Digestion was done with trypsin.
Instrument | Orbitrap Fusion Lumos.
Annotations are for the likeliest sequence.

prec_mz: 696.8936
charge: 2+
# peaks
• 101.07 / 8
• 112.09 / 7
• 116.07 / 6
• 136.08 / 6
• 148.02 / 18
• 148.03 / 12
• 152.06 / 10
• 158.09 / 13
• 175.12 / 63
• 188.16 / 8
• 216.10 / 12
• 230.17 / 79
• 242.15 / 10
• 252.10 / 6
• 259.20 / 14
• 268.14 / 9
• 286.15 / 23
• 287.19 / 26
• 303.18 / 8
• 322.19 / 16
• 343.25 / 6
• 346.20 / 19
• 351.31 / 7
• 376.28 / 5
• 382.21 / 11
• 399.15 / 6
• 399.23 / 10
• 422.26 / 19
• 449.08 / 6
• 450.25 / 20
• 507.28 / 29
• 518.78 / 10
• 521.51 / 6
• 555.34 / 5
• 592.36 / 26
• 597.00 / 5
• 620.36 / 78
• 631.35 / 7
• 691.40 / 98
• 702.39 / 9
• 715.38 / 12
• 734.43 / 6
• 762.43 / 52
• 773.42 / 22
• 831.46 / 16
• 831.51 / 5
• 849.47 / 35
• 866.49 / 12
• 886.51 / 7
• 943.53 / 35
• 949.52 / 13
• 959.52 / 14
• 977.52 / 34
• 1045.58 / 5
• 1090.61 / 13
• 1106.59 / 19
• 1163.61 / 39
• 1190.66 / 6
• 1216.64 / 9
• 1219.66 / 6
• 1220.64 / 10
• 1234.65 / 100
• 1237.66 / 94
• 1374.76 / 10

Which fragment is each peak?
{"y1": 175.12, "y2": 303.18, "y5": 631.35, "y6": 702.39, "y7": 773.42, "y8": 886.51, "y9": 943.53, "y10": 1106.59, "b1": 287.19, "b2": 450.25, "b3": 507.28, "b4": 620.36, "b5": 691.40, "b6": 762.43, "b7": 849.47, "b8": 977.52, "b9": 1090.61, "y1-17": 158.09, "y2-17": 286.15, "y3-17": 399.23, "b7-18": 831.46, "b8-18": 959.52, "a1": 259.20, "a2": 422.26, "a4": 592.36, "a6": 734.43, "a8": 949.52, "int SQ": 216.10, "int QL": 242.15, "imm(Q)": 101.07, "imm(R-17)": 112.09, "imm(Y)": 136.08, "whole tag": 230.17}

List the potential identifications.
[TMT6plex]-GYGLAASQLQR
Estimated probability: 99%